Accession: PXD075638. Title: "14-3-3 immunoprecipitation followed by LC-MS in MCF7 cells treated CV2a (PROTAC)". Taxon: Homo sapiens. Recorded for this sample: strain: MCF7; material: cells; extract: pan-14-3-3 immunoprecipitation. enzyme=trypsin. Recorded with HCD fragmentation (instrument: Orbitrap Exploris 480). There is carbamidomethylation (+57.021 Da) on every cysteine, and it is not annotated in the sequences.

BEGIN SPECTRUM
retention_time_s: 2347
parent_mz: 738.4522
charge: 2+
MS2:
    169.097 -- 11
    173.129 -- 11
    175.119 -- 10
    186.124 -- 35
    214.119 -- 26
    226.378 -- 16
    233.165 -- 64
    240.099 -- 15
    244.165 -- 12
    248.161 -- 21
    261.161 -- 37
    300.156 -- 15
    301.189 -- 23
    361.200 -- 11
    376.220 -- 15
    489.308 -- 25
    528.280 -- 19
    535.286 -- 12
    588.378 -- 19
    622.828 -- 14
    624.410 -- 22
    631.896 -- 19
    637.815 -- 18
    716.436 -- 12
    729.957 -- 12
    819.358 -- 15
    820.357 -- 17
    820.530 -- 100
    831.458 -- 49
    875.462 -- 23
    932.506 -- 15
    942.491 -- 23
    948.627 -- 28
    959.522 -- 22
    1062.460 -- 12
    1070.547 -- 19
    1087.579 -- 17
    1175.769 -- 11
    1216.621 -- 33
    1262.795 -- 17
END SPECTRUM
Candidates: {"NVSNLKPVPLIGPK": 0.99}
Modified residues: none; Molecular formula: C68H118N18O18; Monoisotopic mass: 1474.8871 Da; Mass error: +1.8 ppm; Matched intensity: 36%; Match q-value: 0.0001; From protein: Saccharopine dehydrogenase-like oxidoreductase (SCCPDH, Q8NBX0); Location: 215-228; Measured neutral mass: 1474.890 Da
Ion assignments: y(8) at 820.530 | a(2) at 186.124 | y(9) at 948.627 | b(2) at 214.119 | y(3) at 301.189 | y(6) at 624.410 | y(12)²⁺ at 631.896 | b(5) at 528.280 | y(11)²⁺ at 588.378 | y(12) at 1262.795 | y(2) at 244.165